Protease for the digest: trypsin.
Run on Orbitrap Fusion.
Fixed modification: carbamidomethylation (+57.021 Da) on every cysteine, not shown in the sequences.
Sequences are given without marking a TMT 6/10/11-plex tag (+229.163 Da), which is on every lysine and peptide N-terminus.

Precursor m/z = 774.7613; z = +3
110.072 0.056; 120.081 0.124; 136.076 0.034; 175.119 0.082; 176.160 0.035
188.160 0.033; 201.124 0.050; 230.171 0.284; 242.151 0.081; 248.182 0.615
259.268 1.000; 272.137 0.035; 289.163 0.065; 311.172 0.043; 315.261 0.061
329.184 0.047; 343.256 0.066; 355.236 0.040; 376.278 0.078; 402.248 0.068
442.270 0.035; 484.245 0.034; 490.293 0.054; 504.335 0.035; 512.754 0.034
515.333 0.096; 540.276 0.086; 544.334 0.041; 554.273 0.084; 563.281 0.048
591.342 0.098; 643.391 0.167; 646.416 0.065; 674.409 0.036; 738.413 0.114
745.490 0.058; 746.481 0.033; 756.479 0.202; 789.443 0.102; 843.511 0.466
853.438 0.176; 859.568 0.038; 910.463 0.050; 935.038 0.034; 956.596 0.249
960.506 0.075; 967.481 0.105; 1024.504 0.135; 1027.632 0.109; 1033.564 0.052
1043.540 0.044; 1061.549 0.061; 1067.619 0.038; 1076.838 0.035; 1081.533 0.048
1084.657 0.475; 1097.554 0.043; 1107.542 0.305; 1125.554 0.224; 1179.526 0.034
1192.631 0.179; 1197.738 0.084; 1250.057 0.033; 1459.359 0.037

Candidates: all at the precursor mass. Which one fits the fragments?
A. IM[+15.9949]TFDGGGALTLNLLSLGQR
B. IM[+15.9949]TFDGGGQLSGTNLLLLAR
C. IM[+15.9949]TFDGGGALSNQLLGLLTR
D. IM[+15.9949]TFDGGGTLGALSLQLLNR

Answer: D
Ion types: b and y; matched: 9 for A, 9 for B, 10 for C and 20 for D.

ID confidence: very strong, 99%
Ion assignments:
120.081 imm(F)
175.119 y1
201.124 internal LS
230.171 tag ion
242.151 internal LQ
272.137 y2-17
289.163 y2
311.172 internal SLQ-18
315.261 a1
329.184 internal SLQ
343.256 b1
355.236 internal LQL
402.248 y3
442.270 internal LSLQ
490.293 b2
515.333 y4
591.342 b3
643.391 y5
674.409 b4-64
738.413 b4
756.479 y6
789.443 b5-64
843.511 y7
853.438 b5
910.463 b6
956.596 y8
960.506 b8-64
967.481 b7
1024.504 b8
1027.632 y9
1061.549 b9-64
1067.619 y10-17
1084.657 y10
1097.554 a9
1107.542 b9-18
1125.554 b9
1197.738 y11